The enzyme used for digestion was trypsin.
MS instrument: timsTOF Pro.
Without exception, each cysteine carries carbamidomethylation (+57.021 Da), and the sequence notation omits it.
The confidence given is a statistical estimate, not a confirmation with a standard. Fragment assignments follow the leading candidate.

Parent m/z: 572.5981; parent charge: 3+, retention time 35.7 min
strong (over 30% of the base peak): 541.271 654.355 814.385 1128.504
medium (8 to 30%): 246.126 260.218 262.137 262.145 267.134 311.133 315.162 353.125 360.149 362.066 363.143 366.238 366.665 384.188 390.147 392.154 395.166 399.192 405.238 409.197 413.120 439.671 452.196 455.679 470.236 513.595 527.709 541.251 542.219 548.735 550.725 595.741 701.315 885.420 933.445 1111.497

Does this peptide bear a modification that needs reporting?
No reportable modification.

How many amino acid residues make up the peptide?
15 amino acid residues.

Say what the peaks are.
[(262.137, "y2 +DK"), (399.192, "y3 +H"), (470.236, "y4 +A"), (541.271, "y5 +A"), (654.355, "y6 +I"), (814.385, "y7 +C"), (885.420, "y8 +A"), (1128.504, "y10 +EN"), (701.315, "y12^2 +CI"), (315.162, "b3 +NSL"), (395.166, "int(AAHD)")]

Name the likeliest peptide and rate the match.
NSLCIENACIAAHDK, probability 0.99

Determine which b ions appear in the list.
b3.

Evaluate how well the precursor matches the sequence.
m/z calculated: 572.5995. Resulting error: -2.5 ppm.

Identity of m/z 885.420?
The signal at m/z 885.420 is annotated y8: the last 8 residues (ACIAAHDK), charge 1+.